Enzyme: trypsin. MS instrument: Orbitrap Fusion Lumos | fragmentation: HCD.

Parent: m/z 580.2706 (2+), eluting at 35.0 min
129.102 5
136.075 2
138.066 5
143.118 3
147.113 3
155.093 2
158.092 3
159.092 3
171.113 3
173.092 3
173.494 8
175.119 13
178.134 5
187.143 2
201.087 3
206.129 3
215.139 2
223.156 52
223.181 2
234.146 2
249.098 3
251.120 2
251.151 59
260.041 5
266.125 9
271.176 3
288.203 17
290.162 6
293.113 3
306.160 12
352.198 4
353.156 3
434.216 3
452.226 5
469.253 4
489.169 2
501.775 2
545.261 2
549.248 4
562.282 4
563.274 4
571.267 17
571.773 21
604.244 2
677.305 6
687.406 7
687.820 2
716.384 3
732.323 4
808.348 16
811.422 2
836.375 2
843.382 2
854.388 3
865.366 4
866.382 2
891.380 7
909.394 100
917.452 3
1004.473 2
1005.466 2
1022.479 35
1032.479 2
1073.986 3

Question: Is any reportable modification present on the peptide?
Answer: The answer is no.

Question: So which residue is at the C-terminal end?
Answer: R, arginine.

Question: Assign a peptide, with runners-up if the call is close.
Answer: HLTMQNEMR (99%)

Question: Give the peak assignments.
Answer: 175.119 y1+, 306.160 y2+, 549.248 y4+, 677.305 y5+, 808.348 y6+, 909.394 y7+, 1022.479 y8+, 251.151 b2+, 352.198 b3+, 854.388 b7+, 158.092 y1-NH3+, 891.380 y7-H2O+, 1004.473 y8-H2O+, 836.375 b7-H2O+, 223.156 a2+, 571.267 p-H2O++, 187.143 int LT-CO, 215.139 int LT, 571.773 p-H2O++ M+1

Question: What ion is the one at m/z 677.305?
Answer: m/z 677.305 is due to y5+, that is, the last 5 residues (QNEMR), charge 1+.

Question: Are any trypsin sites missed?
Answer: The peptide contains none.

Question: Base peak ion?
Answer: The peak at m/z 909.394 is assigned to y7+, which represents the last 7 residues (TMQNEMR), charge 1+.